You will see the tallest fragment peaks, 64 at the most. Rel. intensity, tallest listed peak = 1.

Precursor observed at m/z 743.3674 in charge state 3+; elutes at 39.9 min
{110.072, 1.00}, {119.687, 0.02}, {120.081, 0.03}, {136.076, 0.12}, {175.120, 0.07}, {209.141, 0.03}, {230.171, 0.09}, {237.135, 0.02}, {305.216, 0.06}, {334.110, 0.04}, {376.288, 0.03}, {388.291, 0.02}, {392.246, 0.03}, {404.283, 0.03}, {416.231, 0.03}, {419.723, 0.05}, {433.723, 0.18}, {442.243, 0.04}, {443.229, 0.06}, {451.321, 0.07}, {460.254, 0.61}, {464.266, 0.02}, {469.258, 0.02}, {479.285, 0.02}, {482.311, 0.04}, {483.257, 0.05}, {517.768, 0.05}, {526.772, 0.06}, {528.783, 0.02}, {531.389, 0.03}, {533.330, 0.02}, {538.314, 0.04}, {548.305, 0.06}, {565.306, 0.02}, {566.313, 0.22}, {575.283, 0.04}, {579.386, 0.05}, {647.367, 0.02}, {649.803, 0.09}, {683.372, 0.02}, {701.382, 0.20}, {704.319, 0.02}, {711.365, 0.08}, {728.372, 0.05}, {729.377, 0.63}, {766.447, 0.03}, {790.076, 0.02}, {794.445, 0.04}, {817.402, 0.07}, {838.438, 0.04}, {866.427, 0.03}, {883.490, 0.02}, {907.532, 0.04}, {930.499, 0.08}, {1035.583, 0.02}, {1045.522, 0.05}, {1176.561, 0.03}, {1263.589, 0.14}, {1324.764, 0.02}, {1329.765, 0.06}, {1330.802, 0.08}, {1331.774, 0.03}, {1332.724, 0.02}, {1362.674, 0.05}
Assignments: 175.120: y1+ +R; 460.254: y4+ +PTS; 575.283: y5+ +D; 704.319: y6+ +E; 817.402: y7+ +L; 930.499: y8+ +L; 1045.522: y9+ +D; 1176.561: y10+ +M; 1263.589: y11+ +S; 1362.674: y12+ +V; 392.246: b1+ +[TMTpro]-S; 479.285: b2+ +S; 566.313: b3+ +S; 729.377: b4+ +Y; 866.427: b5+ +H; 433.723: b5++; 483.257: b6++ +V; 526.772: b7++ +S; 649.803: b9++ +MD; 442.243: y4-H2O+; 443.229: y4-NH3+; 548.305: b3-H2O+; 711.365: b4-H2O+; 517.768: b7-H2O++; 538.314: a3+; 701.382: a4+; 838.438: a5+; 209.141: int. HV-CO; 237.135: int. HV; 334.110: int. SMD; 110.072: imm. H; 136.076: imm. Y; 305.216: tag ion
Best candidate: [TMTpro]-SSSYHVSMDLLEDPTSR
P(correct): 99%
Precursor mass error: +2.3 ppm; Protein: Sodium channel protein type 2 subunit alpha (Scn2a, B1AWN6); Location: 686-702; Precursor neutral mass: 2227.080 Da; Stretches of unproven order: P14-S16

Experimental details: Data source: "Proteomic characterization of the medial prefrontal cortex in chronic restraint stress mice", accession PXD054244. Sample origin: Mus musculus. Protein cleavage by trypsin. The spectra were recorded on Orbitrap Fusion Lumos.